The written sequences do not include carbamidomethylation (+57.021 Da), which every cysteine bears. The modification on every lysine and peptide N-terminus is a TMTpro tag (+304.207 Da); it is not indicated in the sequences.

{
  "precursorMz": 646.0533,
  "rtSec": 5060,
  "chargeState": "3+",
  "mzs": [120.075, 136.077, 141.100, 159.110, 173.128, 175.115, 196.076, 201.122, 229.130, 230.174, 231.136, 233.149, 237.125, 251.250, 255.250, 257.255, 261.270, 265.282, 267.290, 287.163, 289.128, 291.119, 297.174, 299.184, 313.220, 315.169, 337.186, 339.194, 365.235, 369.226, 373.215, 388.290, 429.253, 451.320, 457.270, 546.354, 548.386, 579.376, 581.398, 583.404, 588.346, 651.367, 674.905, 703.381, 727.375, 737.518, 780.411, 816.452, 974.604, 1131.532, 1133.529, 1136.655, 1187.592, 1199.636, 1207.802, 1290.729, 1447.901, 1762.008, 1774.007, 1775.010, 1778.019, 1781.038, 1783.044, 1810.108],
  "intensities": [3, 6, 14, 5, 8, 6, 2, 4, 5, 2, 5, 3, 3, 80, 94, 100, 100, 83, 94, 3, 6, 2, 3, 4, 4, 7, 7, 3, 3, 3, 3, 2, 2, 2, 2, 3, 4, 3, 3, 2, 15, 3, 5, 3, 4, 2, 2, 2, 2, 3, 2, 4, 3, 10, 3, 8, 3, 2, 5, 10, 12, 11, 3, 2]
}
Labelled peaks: {"588.346": "y5", "703.381": "y6", "816.452": "y7", "1199.636": "y12", "737.518": "b1", "674.905": "b8++", "1447.901": "b9", "1762.008": "b12"}
Top hit: KPASGALDVSLNR
ID confidence: 90%
Mods: only the fixed ones | Molecular formula: C72[13C]14H148N20[15N]4O25 | Monoisotopic mass: 1935.1399 Da | Backbone bonds with an ion: 6 of 12 | From protein: COP9 signalosome complex subunit 8 (Cops8, G3IHZ2) | Organism: Cricetulus griseus

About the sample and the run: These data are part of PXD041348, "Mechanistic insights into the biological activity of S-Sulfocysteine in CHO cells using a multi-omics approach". Source species: Cricetulus griseus. Sample details: run type: fraction series; strain: CHO-K1 GS; material: cells; extract: tryptic peptides, high pH reversed-phase fraction; fraction: fraction 4. Digest: trypsin. MS/MS acquired on timsTOF Pro.